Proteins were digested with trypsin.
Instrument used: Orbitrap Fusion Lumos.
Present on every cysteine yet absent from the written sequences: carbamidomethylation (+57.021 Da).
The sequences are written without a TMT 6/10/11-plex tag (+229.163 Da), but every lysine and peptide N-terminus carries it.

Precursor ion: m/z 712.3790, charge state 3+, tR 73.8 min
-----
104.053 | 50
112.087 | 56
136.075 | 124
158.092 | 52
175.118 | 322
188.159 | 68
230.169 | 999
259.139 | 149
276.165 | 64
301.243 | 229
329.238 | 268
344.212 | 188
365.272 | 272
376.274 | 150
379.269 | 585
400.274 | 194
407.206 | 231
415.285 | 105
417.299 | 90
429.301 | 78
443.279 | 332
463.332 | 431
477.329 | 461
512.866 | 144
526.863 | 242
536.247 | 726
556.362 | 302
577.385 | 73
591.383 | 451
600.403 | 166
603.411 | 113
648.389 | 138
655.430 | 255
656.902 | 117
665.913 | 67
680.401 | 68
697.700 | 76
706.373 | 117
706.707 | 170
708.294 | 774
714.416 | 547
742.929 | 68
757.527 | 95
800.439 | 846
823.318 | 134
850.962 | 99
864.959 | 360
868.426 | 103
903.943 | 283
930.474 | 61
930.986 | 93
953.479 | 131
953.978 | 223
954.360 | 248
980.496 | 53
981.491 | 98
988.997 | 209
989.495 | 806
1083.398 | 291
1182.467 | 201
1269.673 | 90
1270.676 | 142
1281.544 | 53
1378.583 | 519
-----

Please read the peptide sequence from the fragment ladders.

In neutral form, the 3+ precursor at m/z 712.3790 has a mass of 2134.115 Da.

Stepping through the y ions from the C-terminus, beginning from water plus a proton (19.018):
y1 175.118: +156.100 = R
y2 276.165: +101.047 = T
y3 407.206: +131.041 = M
y4 536.247: +129.041 = E
y6 708.294: +172.047 = a gap that may be D + G (this step gives no order)
y7 823.318: +115.024 = D
y8 954.360: +131.042 = M
y9 1083.398: +129.038 = E
y10 1182.467: +99.069 = V
y11 1281.544: +99.077 = V
y12 1378.583: +97.039 = P
Spacing between the final y ion and MH+: 756.54 = a gap, not read here

Here is the b series, read from the N-terminus and starting from a proton (1.007):
b1 329.238: +328.231 = V with the terminal +229.16
b2 400.274: +71.036 = A
b3 757.527: +357.253 = K(+229.16)

These singly charged ions give only part of the sequence: VAKPVVEMD{172.047}EMTR.

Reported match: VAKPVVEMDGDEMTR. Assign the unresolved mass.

The gap of 172.047 is GD, calculated 172.048.
The peptide's calculated mass is 2134.117 Da.

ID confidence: secure
Identified fragments:
  230.169 intact tag
  800.439 b11++
  708.294 y6
  536.247 y4
  379.269 b3++
  714.416 b9++
  1378.583 y12
  477.329 b5++
  591.383 b7++
  864.959 b12++
  175.118 y1
  1083.398 y9
  903.943 y14++
  329.238 b1
  954.360 y8
  526.863 b6++
  407.206 y3
  301.243 a1
  1182.467 y10
  400.274 b2
  706.707 precursor-NH3+++
  259.139 y2-NH3
  648.389 b8-NH3++
  823.318 y7
  706.373 precursor-H2O+++
  656.902 b8++
  868.426 y13++
  757.527 b3
  429.301 AK internal
  742.929 b10++
  276.165 y2
  930.474 b13++
  112.087 immonium R-NH3
  1281.544 y11
  158.092 y1-NH3
  104.053 immonium M